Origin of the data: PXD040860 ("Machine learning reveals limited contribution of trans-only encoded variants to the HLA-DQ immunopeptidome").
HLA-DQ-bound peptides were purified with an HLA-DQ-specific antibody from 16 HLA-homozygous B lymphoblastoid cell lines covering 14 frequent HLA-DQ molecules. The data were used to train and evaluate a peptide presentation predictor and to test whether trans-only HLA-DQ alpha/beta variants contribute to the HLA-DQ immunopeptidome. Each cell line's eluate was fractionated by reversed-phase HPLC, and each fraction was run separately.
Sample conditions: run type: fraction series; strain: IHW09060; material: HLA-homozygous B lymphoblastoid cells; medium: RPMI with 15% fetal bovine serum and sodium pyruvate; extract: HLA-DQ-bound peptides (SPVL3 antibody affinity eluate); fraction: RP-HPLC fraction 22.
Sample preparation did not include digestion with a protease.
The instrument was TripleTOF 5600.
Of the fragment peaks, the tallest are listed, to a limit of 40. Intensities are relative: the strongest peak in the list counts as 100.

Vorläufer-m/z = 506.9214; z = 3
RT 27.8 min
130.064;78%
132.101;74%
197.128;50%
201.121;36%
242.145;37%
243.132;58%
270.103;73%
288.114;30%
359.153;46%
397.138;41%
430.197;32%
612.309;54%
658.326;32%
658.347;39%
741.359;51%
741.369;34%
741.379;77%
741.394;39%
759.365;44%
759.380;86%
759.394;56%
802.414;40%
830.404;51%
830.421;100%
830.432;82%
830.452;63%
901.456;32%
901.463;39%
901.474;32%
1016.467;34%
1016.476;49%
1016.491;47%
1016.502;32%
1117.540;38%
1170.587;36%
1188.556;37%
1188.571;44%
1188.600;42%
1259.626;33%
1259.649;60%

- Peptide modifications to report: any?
  No, none.

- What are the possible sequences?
  DLRSWTAADTAAQI
Match probability: 99%

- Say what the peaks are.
  132.101	y1+
201.121	a2+
243.132	y2-NH3+
359.153	int TAAD
658.326	b5+
741.369	b6-H2O+
759.380	b6+
802.414	a7+
830.421	b7+
901.456	b8+
1016.476	b9+
1117.540	b10+
1170.587	b11-H2O+
1188.571	b11+
1259.626	b12+